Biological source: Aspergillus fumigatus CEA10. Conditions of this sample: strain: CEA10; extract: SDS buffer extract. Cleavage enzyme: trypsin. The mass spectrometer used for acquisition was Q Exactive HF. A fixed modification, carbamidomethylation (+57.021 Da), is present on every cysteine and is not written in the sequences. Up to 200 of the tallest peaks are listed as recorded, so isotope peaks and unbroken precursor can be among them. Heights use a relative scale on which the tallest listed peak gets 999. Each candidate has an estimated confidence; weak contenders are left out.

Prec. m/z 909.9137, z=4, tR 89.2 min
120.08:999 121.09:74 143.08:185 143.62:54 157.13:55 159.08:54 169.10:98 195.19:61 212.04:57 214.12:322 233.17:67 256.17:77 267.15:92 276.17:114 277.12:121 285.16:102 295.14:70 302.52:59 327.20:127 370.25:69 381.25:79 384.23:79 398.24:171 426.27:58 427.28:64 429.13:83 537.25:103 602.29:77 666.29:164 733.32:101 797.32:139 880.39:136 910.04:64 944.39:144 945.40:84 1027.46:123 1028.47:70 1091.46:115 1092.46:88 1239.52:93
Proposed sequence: AAALAVGYEGAGTVEFIFDNDTGEFFFMEM[Oxidation]NTR - good, 90%
Elemental formula: C163H234N38O53S2 | Backbone bonds with an ion: 10 of 32 | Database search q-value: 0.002 | Taxon: Aspergillus fumigatus
Peaks accounted for: 120.08: imm(F), 121.09: imm(F) isotope, 143.08: b2, 159.08: int GT, 214.12: b3, 256.17: int AAL, 267.15: int FF-CO, 276.17: y2, 277.12: int EF, 295.14: int FF, 327.20: b4, 370.25: a5, 398.24: b5, 537.25: y4, 602.29: y5-CH4SO, 666.29: y5, 733.32: y6-CH4SO, 797.32: y6, 880.39: y7-CH4SO, 944.39: y7, 945.40: y7 isotope, 1027.46: y8-CH4SO, 1091.46: y8, 1092.46: y8 isotope